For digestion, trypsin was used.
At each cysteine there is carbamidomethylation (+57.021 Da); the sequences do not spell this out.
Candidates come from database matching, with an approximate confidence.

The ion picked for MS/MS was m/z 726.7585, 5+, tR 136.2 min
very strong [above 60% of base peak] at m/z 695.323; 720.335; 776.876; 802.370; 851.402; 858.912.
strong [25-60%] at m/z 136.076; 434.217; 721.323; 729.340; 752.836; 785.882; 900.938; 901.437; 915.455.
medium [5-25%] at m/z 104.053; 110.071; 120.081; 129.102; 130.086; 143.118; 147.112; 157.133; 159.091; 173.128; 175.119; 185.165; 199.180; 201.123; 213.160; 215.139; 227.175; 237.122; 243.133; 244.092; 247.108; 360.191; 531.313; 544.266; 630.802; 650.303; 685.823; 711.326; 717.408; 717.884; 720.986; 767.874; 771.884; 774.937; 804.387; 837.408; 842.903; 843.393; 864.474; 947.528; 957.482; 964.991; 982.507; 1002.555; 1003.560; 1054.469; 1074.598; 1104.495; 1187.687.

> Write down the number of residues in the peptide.
The peptide is 32 residues long.

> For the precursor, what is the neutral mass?
3628.756 Da; that is (m/z − 1.00728) times 5.

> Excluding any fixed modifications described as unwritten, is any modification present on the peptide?
None.

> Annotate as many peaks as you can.
175.12,y1
434.22,y3
1104.50,y9
630.80,y10²⁺
695.32,y11²⁺
752.84,y12²⁺
802.37,y13²⁺
858.91,y14²⁺
915.46,y15²⁺
964.99,y16²⁺
243.13,b2
544.27,b10²⁺
685.82,b13²⁺
729.34,b14²⁺
785.88,b15²⁺
851.40,b16²⁺
900.94,b17²⁺
957.48,b18²⁺
720.34,b14-H2O²⁺
776.88,b15-H2O²⁺
215.14,a2
173.13,internal SL-CO
185.17,internal VL-CO
199.18,internal LL-CO
201.12,internal SL
213.16,internal VL
227.18,internal LL
104.05,imm(M)
110.07,imm(H)
901.44,b17²⁺+i

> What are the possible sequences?
1. ELAHGITHNNPDASLMVLLVDERPEEVTDMQR, 99%

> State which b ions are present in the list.
b2, b10, b13, b14, b15, b16, b17 and b18.

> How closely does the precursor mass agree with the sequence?
The calculated m/z is 726.7596, so the error is -1.4 ppm.